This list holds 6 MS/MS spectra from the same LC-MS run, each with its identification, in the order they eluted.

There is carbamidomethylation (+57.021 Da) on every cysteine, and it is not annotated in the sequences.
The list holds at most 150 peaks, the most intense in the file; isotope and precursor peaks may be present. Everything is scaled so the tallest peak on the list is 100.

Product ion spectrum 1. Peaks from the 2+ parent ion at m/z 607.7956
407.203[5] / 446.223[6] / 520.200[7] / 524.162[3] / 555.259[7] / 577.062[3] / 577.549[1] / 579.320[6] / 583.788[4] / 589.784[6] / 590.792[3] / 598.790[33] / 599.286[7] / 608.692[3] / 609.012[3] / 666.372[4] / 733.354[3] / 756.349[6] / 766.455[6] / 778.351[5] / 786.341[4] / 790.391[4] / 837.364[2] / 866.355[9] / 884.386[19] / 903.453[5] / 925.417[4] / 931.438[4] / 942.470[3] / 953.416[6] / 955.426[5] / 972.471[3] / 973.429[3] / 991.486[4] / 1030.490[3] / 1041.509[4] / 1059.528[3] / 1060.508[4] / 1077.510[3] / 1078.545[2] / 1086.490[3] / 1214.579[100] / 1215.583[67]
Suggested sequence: HSSIGSWESPK
Probability: 90%
Runners-up: none
Molecular formula: C53H79N15O18 | Bonds covered: 4 of 10
Peak identities:
733.354 y6
903.453 y8
1077.510 y10
884.386 b8
972.471 y9-H2O
1059.528 y10-H2O
1060.508 y10-NH3
407.203 b4-H2O
953.416 b9-H2O
598.790 parent-H2O++
1214.579 parent
599.286 parent-H2O++ isotope
1215.583 parent isotope

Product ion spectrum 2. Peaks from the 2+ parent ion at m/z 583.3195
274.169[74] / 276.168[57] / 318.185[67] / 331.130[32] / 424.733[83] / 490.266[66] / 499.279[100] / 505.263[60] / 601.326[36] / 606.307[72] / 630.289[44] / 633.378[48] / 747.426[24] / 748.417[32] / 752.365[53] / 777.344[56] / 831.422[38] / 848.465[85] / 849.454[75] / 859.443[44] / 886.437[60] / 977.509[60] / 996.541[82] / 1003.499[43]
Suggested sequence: GIFTNNFKPK
Probability: 90%
Runners-up: none
Molecular formula: C55H84N14O14 | Bonds covered: 3 of 9
Peak identities:
633.378 y5
747.426 y6
848.465 y7
424.733 y7++
318.185 b3
831.422 y7-NH3
977.509 y8-H2O
630.289 b6-NH3
777.344 b7-NH3

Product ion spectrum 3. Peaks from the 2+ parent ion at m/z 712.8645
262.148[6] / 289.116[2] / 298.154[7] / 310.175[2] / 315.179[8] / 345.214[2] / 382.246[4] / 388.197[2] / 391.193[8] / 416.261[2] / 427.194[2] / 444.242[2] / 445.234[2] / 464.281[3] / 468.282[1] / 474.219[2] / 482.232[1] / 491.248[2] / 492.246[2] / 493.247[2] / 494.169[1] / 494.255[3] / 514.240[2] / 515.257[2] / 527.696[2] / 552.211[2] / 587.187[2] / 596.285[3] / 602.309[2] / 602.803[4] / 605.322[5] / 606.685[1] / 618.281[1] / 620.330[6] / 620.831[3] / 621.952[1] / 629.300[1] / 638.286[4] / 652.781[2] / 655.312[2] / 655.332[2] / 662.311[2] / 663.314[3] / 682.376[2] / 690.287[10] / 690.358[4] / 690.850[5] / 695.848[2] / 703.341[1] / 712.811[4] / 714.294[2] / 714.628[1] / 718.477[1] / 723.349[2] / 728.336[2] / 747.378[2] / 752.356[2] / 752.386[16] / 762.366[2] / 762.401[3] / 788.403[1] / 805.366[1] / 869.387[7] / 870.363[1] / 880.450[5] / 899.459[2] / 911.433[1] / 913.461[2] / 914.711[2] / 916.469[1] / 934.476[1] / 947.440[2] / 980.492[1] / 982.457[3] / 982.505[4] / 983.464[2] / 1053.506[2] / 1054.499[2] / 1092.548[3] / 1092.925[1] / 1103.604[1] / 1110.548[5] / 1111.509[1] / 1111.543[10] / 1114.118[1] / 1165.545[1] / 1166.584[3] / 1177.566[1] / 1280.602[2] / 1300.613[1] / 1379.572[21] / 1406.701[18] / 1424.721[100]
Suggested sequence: WKETQFLTESR
Probability: 99%
Runners-up: none
Molecular formula: C64H97N17O20 | Bonds covered: 8 of 10
Peak identities:
262.148 y2
391.193 y3
492.246 y4
605.322 y5
752.386 y6
880.450 y7
491.248 y8++
1110.548 y9
315.179 b2
1092.548 y9-H2O
298.154 b2-NH3
427.194 b3-NH3
655.312 b5-H2O
916.469 b7-NH3
Apparently also in the isolation window: TASLAIM(+15.99)NNPSYK (2+), giving y2 310.175, b5 444.242, y4 494.255, y8 982.457, y10 1166.584

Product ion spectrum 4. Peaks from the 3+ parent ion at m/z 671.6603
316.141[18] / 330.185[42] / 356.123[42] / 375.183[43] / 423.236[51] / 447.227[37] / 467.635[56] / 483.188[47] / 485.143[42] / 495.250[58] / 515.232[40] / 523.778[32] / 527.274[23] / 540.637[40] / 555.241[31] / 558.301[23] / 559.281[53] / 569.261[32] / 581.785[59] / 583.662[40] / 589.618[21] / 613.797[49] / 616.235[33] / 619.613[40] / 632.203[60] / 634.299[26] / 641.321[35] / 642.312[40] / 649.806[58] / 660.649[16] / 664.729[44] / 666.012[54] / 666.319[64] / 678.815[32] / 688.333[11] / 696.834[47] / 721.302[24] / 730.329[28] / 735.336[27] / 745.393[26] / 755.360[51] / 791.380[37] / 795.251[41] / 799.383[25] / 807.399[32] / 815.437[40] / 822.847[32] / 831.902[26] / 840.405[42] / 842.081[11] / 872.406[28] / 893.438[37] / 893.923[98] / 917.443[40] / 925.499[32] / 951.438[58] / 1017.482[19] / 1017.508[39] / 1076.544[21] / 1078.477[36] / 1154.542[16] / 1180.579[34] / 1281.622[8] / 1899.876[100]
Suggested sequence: IDSTSVETYTGNHIYNAK
Probability: 90%
Runners-up: none
Molecular formula: C87H133N23O32 | Bonds covered: 8 of 17
Peak identities:
495.250 y4
745.393 y6
1017.508 y9
1180.579 y10
1281.622 y11
641.321 y11++
755.360 y13++
1899.876 y17
1154.542 b11
581.785 y10-H2O++
696.834 y12-H2O++
840.405 y15-H2O++

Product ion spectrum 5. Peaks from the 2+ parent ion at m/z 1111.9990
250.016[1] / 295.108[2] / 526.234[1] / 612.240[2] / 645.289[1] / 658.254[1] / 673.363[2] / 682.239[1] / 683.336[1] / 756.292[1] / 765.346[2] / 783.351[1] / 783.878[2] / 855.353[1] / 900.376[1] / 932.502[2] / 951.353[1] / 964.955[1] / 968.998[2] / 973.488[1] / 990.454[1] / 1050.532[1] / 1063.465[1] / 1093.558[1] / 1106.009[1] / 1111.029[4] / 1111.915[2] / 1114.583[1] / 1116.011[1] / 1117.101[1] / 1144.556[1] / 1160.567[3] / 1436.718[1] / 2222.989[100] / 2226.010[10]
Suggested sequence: YMTFDEYLDDEKIQEQR
Probability: 90%
Runners-up: none
Molecular formula: C97H143N23O35S | Bonds covered: 5 of 16
Peak identities:
673.363 y5
1160.567 y9
1436.718 y11
964.955 y15++
295.108 b2
658.254 b5
1063.465 b8

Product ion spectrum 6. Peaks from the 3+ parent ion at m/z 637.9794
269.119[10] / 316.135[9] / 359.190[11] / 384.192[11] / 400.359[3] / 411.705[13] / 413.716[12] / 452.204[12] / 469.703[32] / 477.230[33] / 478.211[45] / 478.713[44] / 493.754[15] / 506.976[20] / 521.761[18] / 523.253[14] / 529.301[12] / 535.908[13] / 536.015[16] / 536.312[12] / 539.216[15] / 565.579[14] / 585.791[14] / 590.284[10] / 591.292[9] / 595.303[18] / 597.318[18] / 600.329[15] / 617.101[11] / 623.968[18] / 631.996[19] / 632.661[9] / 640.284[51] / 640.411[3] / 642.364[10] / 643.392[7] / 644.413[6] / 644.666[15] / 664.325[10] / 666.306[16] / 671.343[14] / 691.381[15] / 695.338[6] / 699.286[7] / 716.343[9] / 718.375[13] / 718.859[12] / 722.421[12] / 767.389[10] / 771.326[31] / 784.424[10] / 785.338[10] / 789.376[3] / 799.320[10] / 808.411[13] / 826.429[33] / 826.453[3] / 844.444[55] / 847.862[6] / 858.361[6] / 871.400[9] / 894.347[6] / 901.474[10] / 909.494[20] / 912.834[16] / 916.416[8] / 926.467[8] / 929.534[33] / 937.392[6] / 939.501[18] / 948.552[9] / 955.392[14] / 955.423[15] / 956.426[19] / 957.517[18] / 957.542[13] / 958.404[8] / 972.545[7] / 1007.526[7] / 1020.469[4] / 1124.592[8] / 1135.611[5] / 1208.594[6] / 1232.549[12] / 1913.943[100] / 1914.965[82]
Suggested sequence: KTGIEIDSIPSMYGMNR
Probability: 90%
Runners-up: none
Molecular formula: C81H134N22O27S2 | Bonds covered: 7 of 16
Peak identities:
477.230 y4
640.284 y5
771.326 y6
858.361 y7
955.423 y8
478.211 y8++
529.301 b5
844.444 b8
957.517 b9
718.375 b13++
937.392 y8-H2O
469.703 y8-NH3++
826.429 b8-H2O
413.716 b8-H2O++
939.501 b9-H2O
1124.592 b11-NH3
929.534 a9
316.135 int PSM
478.713 y8++ isotope

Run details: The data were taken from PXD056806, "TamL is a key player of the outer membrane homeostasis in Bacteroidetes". Sampled organism(s): Flavobacterium johnsoniae. Experimental condition: medium: CYE medium. Protease used: trypsin. Recorded on timsTOF Pro.